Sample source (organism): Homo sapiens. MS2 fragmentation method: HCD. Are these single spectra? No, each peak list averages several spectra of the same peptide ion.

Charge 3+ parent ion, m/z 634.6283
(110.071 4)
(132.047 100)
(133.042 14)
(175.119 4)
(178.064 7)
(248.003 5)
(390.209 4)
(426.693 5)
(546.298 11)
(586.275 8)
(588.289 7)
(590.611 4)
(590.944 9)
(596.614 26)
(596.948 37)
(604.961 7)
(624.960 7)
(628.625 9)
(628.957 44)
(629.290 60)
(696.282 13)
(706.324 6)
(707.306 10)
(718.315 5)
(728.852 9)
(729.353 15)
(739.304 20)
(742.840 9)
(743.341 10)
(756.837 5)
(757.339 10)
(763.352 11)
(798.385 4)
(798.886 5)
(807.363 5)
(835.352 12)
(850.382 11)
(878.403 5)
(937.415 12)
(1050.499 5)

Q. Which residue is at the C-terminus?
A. N = asparagine.

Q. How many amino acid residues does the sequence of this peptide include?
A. 16 residues.

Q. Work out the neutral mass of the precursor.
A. Evaluating 3 × (m/z − 1.00728) gives 1900.863 Da.

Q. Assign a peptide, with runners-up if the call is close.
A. (ac)-SC(cam)RSYRISSGC(cam)GVTRN
Est. probability: 99%

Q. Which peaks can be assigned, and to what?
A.
629.290,precursor-NH3+++ 13C
628.957,precursor-NH3+++
729.353,y13++ 13C
133.042,immonium C(cam)
696.282,b5
937.415,y9
835.352,b6-NH3
850.382,y8
763.352,y7
546.298,y5
707.306,b12++
628.625,precursor-H2O+++
728.852,y13++
706.324,y6
878.403,y15-NH3++
756.837,b13++
1050.499,y10
807.363,b14++
426.693,b6++
390.209,y3

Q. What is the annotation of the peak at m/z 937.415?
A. m/z 937.415 is identified as y9, representing the last 9 residues (SSGCGVTRN), charge 1+.